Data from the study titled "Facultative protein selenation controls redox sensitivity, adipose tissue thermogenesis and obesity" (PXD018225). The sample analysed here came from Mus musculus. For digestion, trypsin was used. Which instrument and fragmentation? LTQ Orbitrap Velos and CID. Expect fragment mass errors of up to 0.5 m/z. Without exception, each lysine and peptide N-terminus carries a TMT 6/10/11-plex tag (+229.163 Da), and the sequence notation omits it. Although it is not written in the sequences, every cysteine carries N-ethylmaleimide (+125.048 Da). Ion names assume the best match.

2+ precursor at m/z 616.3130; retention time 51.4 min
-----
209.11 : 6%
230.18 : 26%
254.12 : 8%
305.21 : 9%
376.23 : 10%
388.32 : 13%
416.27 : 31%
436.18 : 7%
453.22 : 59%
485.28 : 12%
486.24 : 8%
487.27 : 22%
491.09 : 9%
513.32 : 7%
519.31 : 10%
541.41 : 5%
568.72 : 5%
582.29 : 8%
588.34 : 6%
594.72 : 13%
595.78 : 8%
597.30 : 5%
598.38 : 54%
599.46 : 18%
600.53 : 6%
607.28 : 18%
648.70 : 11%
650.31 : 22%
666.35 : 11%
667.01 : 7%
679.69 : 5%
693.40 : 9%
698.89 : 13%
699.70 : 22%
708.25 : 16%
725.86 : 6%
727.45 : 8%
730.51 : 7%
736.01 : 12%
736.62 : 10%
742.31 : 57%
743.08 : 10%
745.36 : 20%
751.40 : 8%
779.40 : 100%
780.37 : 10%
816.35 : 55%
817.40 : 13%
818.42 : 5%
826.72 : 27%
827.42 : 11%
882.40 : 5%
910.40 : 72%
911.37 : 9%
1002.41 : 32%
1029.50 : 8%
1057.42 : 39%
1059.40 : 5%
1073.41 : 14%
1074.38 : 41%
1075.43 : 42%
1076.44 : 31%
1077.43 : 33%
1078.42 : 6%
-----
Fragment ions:
305.21	y_2-NH3
388.32	a_1
416.27	b_1
436.18	y_3-NH3
453.22	y_3
487.27	b_2
582.29	y_4
607.28	precursor-H2O^2
650.31	b_3
727.45	y_5-H2O
745.36	y_5
751.40	a_4
779.40	b_4
780.37	b_4 M+1
816.35	y_6
817.40	y_6 M+1
882.40	a_5
910.40	b_5
911.37	b_5 M+1
1029.50	a_6
1057.42	b_6
Best candidate: WAYEMFR
Probability: 0.99
Mods: only the fixed ones | Formula: C56[13C]4H83N12[15N]O13S | Theoretical neutral mass: 1230.6059 Da | Backbone bonds with an ion: 6 of 6 | Protein match: Acetyl-CoA carboxylase 2 (Acacb, E9Q4Z2) | Location: 272-278 | Species: Mus musculus | Neutral mass: 1230.611 Da